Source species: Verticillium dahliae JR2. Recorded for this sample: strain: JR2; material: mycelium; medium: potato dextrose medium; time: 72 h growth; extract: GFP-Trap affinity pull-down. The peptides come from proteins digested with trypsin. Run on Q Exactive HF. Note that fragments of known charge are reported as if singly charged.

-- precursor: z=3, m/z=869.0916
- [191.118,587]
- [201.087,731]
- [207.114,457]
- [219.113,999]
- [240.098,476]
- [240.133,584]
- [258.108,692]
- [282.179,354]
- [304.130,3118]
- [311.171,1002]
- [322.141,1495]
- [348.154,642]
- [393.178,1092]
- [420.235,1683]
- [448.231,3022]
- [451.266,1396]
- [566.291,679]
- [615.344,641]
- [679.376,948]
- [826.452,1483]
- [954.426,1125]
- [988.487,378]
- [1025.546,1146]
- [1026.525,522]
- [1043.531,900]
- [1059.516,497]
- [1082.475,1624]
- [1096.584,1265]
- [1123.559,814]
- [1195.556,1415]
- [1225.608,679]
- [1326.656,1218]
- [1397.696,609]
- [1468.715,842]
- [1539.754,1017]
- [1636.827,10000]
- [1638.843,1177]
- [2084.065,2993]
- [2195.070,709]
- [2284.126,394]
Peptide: SSFAEPAAAHPAAATEAAQFLDYLR
Estimated confidence: confident
Modified residues: none
Elemental formula: C117H173N31O37
Calculated monoisotopic mass: 2604.2609 Da
Mass error: -3.0 ppm
Bond coverage: 15 of 24
Measured neutral mass: 2604.253 Da
Interpreted peaks: 1636.827 = y15 | 304.130 = b3-H2O | 448.231 = internal-PAAAH | 2084.065 = y20 | 322.141 = b3 | 826.452 = y6 | 451.266 = y3 | 1096.584 = y9 | 1326.656 = y11 | 1025.546 = y8 | 393.178 = b4 | 1539.754 = y14 | 311.171 = internal-PAAA | 219.113 = internal-FA | 679.376 = y5 | 1468.715 = y13 | 201.087 = internal-AE | 2195.070 = y21-H2O | 566.291 = y4 | 1225.608 = y10 | 348.154 = internal-FAE | 1397.696 = y12 | 191.118 = internal-FA-CO | 240.133 = internal-PAA | 2284.126 = y22